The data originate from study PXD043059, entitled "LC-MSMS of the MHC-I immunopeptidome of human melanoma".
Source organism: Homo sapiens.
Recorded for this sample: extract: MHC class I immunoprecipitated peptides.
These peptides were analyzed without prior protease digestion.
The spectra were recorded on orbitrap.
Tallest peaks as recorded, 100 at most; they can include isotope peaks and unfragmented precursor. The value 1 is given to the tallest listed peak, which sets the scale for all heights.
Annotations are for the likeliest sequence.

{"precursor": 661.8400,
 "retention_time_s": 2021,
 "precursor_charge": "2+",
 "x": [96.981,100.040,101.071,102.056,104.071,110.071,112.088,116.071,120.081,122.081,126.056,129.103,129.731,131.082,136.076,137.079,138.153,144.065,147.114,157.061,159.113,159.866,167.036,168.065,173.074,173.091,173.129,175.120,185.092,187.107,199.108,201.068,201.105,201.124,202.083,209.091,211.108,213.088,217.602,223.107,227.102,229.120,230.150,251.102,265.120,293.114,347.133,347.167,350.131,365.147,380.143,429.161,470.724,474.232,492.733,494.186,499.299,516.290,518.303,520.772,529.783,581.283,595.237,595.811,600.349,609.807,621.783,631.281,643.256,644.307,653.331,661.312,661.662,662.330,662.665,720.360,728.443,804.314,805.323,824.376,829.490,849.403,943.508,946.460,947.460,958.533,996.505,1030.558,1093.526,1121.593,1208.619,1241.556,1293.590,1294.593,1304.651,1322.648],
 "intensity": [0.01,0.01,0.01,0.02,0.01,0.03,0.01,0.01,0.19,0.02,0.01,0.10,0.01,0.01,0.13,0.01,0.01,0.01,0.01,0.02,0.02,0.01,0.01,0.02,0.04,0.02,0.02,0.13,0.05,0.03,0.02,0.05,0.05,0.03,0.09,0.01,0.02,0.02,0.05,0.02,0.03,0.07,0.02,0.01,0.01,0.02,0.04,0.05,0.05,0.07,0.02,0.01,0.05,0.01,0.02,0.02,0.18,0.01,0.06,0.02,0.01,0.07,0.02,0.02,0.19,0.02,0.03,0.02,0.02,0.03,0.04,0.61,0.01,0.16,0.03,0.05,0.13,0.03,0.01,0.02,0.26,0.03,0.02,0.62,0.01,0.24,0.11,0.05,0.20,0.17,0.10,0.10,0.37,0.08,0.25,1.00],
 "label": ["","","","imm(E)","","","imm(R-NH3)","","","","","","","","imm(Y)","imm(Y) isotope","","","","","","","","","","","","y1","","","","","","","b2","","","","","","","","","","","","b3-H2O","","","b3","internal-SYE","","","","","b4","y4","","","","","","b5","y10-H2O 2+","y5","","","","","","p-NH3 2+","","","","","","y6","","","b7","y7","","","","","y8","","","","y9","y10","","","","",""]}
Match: NSYETKTPNLR (0.99)
PTMs: none
Chemical formula: C56H91N17O20
Error: +2.1 ppm
Backbone bonds with an ion: 8 of 10
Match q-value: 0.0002
From protein: 6-phosphofructo-2-kinase/fructose-2,6-bisphosphatase 2 (PFKFB2, O60825)
Residues: 12-22
Protein's organism: Homo sapiens
Observed mass: 1321.665 Da